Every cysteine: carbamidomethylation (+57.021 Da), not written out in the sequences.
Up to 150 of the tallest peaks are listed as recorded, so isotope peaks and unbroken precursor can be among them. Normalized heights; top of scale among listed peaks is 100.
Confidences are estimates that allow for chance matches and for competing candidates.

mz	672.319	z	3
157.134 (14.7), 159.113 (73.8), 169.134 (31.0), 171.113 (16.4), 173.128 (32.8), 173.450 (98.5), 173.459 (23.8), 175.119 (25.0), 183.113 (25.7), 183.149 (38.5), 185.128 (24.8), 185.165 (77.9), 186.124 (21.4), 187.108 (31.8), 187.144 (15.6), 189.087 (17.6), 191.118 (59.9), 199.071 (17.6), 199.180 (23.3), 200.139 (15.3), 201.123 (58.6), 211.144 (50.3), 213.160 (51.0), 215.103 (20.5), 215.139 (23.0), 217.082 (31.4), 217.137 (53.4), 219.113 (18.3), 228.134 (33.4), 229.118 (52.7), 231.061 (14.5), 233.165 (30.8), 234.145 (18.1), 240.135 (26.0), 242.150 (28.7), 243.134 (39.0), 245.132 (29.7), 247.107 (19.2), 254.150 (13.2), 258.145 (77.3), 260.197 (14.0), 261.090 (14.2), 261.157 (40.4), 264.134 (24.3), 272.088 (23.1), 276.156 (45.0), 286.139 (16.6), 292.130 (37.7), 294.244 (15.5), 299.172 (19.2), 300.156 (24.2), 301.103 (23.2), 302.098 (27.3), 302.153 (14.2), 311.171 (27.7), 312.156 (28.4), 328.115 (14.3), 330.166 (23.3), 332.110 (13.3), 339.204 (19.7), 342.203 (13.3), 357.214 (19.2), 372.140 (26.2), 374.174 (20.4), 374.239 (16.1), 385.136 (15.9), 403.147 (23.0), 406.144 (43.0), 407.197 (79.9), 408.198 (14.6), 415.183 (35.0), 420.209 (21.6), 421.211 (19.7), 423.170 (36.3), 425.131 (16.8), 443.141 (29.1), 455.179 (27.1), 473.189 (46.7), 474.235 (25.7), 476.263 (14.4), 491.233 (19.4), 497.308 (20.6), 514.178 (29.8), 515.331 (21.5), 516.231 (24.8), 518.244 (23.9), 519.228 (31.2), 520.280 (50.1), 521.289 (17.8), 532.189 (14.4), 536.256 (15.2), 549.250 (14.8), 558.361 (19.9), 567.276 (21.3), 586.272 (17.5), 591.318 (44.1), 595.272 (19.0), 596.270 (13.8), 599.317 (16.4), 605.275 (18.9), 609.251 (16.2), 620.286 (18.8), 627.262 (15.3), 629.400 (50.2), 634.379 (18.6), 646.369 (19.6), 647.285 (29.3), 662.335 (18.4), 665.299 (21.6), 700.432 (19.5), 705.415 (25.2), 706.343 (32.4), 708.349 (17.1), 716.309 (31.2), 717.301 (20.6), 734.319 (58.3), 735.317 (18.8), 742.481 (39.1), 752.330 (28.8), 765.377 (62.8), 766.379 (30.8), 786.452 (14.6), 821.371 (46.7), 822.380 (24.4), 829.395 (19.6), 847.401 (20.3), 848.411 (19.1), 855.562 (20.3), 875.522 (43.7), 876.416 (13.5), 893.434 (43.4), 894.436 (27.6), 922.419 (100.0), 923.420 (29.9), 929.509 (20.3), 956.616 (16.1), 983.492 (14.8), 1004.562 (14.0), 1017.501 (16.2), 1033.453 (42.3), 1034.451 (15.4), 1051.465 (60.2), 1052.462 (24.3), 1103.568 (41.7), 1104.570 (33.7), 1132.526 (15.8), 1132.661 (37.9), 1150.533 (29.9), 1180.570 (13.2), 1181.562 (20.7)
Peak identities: 258.15 y2-H2O, 264.13 a2, 276.16 y2, 292.13 b2, 300.16 internal DAL, 302.10 internal DDA, 312.16 internal LES-H2O, 330.17 internal LES, 332.11 internal TDD, 342.20 internal IVE, 374.17 internal MLE, 403.15 internal TDDA, 406.14 b3-NH3, 407.20 y3, 408.20 internal YML, 415.18 internal DDAL, 423.17 b3, 518.24 b4-H2O, 519.23 b4-NH3, 520.28 y4, 536.26 b4, 591.32 y5, 647.29 b5-H2O, 665.30 b5, 706.34 y6, 734.32 b6-H2O, 735.32 b6-H2O+i, 752.33 b6, 821.37 y7, 822.38 y7+i, 847.40 b7-H2O, 848.41 b7-H2O+i, 922.42 y8, 923.42 y8+i, 1033.45 y9-H2O, 1034.45 y9-H2O+i, 1051.47 y9, 1052.46 y9+i, 1132.53 y10-H2O, 1150.53 y10
Leading candidate: QYMLESIVETDDALMEK
Reliability: 99%
Modifications: none
Formula: C86H139N19O32S2
Theoretical neutral mass: 2013.9275 Da
Species: Fusobacterium nucleatum
Precursor neutral mass: 2013.935 Da
Order taken from the database: Q1-Y2, E16-K17

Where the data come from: Taxonomy: Fusobacterium nucleatum subsp. nucleatum ATCC 23726. Proteins were subjected to digestion with trypsin. Tandem mass spectra were obtained on Orbitrap Fusion by means of HCD fragmentation.